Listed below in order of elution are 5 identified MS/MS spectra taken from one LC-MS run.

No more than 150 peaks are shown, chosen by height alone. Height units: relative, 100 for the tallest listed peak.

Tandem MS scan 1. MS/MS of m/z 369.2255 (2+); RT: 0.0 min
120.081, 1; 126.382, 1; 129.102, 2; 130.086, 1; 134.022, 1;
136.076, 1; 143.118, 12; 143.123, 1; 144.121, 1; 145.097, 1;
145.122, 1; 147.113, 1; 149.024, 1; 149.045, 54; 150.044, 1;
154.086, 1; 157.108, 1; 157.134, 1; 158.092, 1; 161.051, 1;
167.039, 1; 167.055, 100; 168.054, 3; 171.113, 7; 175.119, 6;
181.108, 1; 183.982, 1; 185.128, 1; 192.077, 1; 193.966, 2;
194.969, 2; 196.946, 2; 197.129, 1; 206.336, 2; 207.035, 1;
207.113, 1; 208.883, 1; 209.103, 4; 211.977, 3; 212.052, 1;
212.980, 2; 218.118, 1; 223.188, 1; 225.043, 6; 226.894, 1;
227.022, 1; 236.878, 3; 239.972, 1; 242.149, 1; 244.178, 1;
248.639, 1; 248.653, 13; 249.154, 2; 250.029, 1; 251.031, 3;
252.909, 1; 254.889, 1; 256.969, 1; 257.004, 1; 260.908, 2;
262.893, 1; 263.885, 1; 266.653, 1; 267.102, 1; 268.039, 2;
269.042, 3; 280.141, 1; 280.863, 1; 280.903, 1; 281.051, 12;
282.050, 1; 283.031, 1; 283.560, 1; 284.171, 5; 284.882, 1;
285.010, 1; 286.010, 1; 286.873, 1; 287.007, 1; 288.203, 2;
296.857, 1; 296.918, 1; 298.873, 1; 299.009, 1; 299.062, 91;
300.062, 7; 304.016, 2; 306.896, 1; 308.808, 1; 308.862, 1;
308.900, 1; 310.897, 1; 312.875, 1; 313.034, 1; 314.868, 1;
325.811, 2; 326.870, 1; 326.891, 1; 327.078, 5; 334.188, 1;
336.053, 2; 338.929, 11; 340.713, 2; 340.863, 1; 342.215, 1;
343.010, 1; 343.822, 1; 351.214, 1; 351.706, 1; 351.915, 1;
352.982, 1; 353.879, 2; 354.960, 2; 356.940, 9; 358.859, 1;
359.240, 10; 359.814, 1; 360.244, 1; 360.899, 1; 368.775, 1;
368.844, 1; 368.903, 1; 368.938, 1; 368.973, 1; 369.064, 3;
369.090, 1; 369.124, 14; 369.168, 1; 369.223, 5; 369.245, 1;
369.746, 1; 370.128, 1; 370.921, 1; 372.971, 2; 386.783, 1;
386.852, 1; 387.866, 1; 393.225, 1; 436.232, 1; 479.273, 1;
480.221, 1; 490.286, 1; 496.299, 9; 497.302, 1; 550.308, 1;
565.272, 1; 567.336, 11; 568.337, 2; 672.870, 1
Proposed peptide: GLAHAIR (prob. 99%)
Peak identities:
248.653	y4^2+
143.118	a2
567.336	y5
359.240	y3
496.299	y4
171.113	b2
175.119	y1
284.171	y5^2+
369.223	precursor^2+
568.337	y5 isotope
288.203	y2
340.713	y6^2+
249.154	y4^2+ isotope
497.302	y4 isotope
360.244	y3 isotope
479.273	y4-NH3
550.308	y5-NH3
158.092	y1-NH3
242.149	b3
144.121	a2 isotope
342.215	y3-NH3
157.108	y1-H2O

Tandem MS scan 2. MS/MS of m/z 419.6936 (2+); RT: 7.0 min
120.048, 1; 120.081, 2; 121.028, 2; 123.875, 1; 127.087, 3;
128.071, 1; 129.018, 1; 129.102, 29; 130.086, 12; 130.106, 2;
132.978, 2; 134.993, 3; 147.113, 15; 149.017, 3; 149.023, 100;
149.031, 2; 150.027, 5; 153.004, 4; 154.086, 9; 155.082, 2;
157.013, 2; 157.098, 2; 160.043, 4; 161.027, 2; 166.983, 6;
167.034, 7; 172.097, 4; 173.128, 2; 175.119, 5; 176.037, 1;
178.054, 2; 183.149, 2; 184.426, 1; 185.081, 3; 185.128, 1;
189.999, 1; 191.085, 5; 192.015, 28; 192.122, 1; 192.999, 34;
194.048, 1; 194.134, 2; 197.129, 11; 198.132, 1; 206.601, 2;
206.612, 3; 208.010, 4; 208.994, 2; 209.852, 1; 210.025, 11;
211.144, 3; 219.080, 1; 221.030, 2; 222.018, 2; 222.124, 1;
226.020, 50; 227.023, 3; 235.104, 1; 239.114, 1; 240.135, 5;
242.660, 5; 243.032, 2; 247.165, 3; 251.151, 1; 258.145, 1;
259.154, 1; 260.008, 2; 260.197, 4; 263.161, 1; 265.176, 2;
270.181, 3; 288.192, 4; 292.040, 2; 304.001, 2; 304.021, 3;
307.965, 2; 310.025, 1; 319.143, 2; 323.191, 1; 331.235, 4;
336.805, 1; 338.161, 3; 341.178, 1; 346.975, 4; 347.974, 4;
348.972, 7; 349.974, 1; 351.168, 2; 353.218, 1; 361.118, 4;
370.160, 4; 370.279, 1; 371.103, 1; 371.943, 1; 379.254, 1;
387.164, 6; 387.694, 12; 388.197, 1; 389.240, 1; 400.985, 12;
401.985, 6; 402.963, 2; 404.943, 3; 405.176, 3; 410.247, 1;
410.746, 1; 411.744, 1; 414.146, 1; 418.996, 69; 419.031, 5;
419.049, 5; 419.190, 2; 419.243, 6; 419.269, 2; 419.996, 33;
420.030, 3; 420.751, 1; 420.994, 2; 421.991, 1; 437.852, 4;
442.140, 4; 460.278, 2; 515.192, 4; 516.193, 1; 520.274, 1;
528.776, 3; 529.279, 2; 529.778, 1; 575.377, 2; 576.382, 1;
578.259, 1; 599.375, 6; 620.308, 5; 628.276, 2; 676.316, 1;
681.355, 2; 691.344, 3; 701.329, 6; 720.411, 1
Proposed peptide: M(+15.99)AC(+57.02)EALK (prob. 90%)
Peak identities:
129.102	y1-H2O
147.113	y1
387.694	precursor-CH4SO^2+
130.086	y1-NH3
191.085	a2
620.308	y5
331.235	y3
515.192	b5-CH4SO
260.197	y2
691.344	y6
155.082	b2-CH4SO
628.276	b6-CH4SO
130.106	y1-H2O isotope
460.278	y4
388.197	precursor-CH4SO^2+ isotope
219.080	b2
516.193	b5-CH4SO isotope
120.048	a1

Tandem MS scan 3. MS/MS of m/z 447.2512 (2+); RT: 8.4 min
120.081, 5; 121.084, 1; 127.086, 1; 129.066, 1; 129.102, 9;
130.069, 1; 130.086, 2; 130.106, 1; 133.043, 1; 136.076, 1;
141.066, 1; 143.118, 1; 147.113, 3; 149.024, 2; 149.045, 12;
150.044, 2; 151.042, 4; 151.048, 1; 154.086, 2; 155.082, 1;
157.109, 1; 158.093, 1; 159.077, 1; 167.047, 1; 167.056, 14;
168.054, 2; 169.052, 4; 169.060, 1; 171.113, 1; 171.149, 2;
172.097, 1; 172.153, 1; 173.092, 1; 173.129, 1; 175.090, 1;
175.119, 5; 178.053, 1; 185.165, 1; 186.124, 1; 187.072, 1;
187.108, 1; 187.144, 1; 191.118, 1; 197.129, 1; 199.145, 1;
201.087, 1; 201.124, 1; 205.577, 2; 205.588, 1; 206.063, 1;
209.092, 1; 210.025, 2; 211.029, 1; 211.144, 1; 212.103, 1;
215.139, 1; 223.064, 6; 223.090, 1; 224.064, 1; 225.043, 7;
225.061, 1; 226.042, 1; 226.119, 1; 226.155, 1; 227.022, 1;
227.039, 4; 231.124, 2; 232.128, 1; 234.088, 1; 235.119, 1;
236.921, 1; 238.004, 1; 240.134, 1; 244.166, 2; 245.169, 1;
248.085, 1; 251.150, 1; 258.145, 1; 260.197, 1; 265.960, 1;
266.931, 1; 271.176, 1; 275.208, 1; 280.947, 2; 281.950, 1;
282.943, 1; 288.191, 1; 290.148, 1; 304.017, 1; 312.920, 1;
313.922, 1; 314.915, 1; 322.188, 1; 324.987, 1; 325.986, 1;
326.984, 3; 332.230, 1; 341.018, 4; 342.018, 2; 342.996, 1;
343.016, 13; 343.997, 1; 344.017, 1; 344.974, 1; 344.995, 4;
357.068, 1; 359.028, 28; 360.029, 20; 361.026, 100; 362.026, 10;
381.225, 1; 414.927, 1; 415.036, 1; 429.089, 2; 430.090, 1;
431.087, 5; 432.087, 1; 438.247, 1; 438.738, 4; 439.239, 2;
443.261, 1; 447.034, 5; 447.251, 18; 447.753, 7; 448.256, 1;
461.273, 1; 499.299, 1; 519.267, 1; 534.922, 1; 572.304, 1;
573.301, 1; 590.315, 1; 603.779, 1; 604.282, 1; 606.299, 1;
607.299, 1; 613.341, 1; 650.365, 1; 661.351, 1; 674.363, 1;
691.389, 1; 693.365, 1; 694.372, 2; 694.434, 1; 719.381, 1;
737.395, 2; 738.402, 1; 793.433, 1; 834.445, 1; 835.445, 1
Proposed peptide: RSFQSLR (prob. 90%)
Peak identities:
447.251	precursor^2+
447.753	precursor^2+ isotope
175.119	y1
120.081	immonium F
438.738	precursor-NH3^2+
439.239	precursor-NH3^2+ isotope
737.395	y6
158.093	y1-NH3
606.299	b5
691.389	a6
157.109	y1-H2O
448.256	precursor^2+ 2nd isotope
719.381	b6
438.247	precursor-H2O^2+
650.365	y5
121.084	immonium F isotope
519.267	b4
738.402	y6 isotope
271.176	y2-NH3
607.299	b5 isotope

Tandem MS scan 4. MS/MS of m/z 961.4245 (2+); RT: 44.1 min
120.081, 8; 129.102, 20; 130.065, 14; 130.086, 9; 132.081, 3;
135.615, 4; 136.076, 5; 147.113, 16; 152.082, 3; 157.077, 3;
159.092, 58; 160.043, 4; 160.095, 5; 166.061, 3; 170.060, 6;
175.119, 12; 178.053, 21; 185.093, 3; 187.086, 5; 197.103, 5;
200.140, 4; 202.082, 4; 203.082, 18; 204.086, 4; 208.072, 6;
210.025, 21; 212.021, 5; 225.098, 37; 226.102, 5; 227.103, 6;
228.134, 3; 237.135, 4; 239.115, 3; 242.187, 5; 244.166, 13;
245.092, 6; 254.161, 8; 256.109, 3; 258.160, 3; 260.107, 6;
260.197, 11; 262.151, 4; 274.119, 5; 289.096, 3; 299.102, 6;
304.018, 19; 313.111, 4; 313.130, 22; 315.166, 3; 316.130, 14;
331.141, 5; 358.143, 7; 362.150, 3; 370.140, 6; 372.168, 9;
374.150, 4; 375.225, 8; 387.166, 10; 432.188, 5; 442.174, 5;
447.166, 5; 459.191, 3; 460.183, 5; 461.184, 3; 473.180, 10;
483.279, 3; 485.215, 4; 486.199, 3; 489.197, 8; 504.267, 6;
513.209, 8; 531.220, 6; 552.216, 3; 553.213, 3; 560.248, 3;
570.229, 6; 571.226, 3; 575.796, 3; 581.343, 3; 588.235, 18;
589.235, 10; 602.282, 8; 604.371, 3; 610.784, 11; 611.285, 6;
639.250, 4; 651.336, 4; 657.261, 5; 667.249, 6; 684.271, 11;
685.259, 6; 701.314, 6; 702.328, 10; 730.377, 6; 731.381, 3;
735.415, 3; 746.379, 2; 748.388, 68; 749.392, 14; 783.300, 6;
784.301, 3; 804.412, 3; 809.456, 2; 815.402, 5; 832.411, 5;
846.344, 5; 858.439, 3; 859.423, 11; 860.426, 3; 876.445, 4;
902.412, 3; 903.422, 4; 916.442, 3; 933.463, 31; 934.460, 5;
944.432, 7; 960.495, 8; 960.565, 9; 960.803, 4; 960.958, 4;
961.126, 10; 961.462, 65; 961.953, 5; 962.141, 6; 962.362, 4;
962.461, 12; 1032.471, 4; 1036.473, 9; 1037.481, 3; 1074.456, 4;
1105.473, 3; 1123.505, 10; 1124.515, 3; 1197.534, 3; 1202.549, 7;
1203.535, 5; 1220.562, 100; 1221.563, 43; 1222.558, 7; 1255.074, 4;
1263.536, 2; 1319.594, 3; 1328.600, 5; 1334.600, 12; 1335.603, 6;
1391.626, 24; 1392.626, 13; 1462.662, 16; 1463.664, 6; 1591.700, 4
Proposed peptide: GSWEAGNPSC(+57.02)QPFEDLK (prob. 99%)
Peak identities:
1220.562	y10
748.388	y6
159.092	immonium W
1221.563	y10 isotope
1391.626	y12
313.130	b3-H2O
129.102	y1-H2O
1462.662	y13
147.113	y1
749.392	y6 isotope
316.130	int WE
1392.626	y12 isotope
1334.600	y11
260.197	y2
859.423	y7-NH3
610.784	y10^2+
684.271	b7-H2O
473.180	int PSC(+57.02)Q
1123.505	y9
387.166	int WEA
130.086	y1-NH3
1036.473	y8
489.197	int PFED
513.209	b5-H2O
602.282	int PFEDL
375.225	y3
120.081	immonium F
1202.549	y10-H2O
1222.558	y10 2nd isotope
611.285	y10^2+ isotope
531.220	b5
730.377	y6-H2O
504.267	y4
685.259	b7-NH3
1335.603	y11 isotope
1463.664	y13 isotope
570.229	b6-H2O
442.174	b4-H2O
331.141	b3
432.188	a4
274.119	int SW
160.095	immonium W isotope
242.187	y2-H2O
460.183	b4
1203.535	y10-NH3
876.445	y7
651.336	y5
1591.700	y14
860.426	y7-NH3 isotope
1124.515	y9 isotope
858.439	y7-H2O
461.184	b4 isotope
185.093	int PS
256.109	int SW-H2O
289.096	int C(+57.02)Q
1037.481	y8 isotope
731.381	y6-H2O isotope

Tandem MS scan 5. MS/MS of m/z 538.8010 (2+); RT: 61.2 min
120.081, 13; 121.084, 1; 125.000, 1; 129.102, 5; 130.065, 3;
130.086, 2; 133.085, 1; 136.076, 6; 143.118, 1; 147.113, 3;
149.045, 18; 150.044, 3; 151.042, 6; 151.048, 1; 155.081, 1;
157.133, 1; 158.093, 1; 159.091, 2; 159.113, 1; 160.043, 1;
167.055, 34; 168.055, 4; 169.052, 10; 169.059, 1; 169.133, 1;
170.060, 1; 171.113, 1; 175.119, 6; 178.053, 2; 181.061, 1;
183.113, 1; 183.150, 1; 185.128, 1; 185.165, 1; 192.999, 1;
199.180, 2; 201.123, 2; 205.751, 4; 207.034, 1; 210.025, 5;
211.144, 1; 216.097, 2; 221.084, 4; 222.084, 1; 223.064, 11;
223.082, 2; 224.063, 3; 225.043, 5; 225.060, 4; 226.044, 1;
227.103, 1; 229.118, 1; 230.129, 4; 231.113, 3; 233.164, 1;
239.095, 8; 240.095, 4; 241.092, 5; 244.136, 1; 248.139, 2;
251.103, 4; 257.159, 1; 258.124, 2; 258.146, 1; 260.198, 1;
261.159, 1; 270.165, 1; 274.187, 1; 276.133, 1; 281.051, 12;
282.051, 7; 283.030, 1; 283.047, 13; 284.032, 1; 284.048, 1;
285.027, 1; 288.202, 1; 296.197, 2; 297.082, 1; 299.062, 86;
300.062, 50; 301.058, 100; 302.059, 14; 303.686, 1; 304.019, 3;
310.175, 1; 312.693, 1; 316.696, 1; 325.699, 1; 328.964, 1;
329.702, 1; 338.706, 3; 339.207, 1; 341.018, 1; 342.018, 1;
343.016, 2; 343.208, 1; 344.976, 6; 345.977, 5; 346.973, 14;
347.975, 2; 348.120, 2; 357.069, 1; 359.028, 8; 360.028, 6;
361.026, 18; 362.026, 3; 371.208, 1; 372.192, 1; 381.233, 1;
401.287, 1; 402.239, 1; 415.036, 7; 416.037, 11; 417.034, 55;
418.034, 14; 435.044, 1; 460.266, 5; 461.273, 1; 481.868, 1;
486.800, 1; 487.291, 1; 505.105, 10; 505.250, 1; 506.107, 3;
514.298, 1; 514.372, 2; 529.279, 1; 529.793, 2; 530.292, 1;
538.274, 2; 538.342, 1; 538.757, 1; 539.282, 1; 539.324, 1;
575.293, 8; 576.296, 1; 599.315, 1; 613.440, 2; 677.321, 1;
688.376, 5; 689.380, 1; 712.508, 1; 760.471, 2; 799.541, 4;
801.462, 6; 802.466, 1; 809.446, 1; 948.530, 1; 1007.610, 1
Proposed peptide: QFLIDWVR (prob. 90%)
Peak identities:
120.081	immonium F
575.293	y4
801.462	y6
175.119	y1
460.266	y3
688.376	y5
529.793	precursor-H2O^2+
159.091	immonium W
258.124	b2-H2O
248.139	a2
371.208	b3-H2O
576.296	y4 isotope
257.159	y2-NH3
274.187	y2
802.466	y6 isotope
948.530	y7
530.292	precursor-H2O^2+ isotope
276.133	b2
158.093	y1-NH3
599.315	b5-H2O
689.380	y5 isotope
461.273	y3 isotope
121.084	immonium F isotope
372.192	b3-NH3

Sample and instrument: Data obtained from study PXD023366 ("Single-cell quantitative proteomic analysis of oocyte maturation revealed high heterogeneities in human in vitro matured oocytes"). Source organism: Homo sapiens. Proteolytic enzyme: trypsin. Instrument: Q Exactive HF, HCD.